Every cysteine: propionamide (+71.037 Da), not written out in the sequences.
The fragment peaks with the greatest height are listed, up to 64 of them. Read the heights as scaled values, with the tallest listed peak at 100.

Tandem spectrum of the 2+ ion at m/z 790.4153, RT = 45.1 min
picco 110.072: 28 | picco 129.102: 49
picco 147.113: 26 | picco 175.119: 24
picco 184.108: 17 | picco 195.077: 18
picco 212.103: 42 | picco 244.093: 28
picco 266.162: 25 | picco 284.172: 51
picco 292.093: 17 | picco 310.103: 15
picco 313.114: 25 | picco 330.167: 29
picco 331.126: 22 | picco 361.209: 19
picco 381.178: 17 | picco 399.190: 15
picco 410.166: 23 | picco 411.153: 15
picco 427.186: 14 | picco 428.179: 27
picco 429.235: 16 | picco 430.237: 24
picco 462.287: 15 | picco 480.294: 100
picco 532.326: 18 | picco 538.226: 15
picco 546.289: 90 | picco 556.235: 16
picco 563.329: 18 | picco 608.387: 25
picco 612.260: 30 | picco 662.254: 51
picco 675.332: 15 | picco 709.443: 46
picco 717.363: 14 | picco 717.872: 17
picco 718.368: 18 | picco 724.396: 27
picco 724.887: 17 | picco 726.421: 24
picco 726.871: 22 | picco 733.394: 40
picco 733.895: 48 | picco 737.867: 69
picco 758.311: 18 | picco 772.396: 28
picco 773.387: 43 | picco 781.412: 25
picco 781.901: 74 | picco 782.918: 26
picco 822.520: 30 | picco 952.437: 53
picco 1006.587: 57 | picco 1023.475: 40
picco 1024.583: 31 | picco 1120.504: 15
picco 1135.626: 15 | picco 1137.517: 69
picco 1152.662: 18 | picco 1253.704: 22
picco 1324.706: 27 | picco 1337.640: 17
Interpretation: NPDTQW[Oxidation]ITKPVHK (prob. 0.90)
Mods: oxidation on W6
Calculated monoisotopic mass: 1578.8154 Da
Intensity explained: 49%
Cleavages seen: 11 of 12
Observed mass: 1578.816 Da
Fragment matches:
110.072: imm. H
129.102: y1-H2O
147.113: y1
184.108: a2
195.077: b2-NH3
212.103: b2
266.162: y2-H2O
284.172: y2
310.103: b3-NH3
410.166: b4-H2O
411.153: b4-NH3
428.179: b4
480.294: y4
538.226: b5-H2O
556.235: b5
608.387: y5
709.443: y6
717.363: b12++
724.396: y12-H2O++
724.887: y12-NH3++
733.394: y12++
733.895: y12++ 13C
758.311: b6
781.412: precursor-H2O++
781.901: precursor-NH3++
822.520: y7
1006.587: y8-H2O
1135.626: y9-NH3
1152.662: y9
1253.704: y10

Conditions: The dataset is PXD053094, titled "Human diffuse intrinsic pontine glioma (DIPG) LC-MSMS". Sample: Homo sapiens. Experimental condition: material: anti-Flag immunoprecipitate from whole-cell lysate; extract: Flag affinity pull-down, SDS-PAGE gel bands. Protein digestion was performed with trypsin. Recorded with HCD fragmentation (instrument: Q Exactive HF).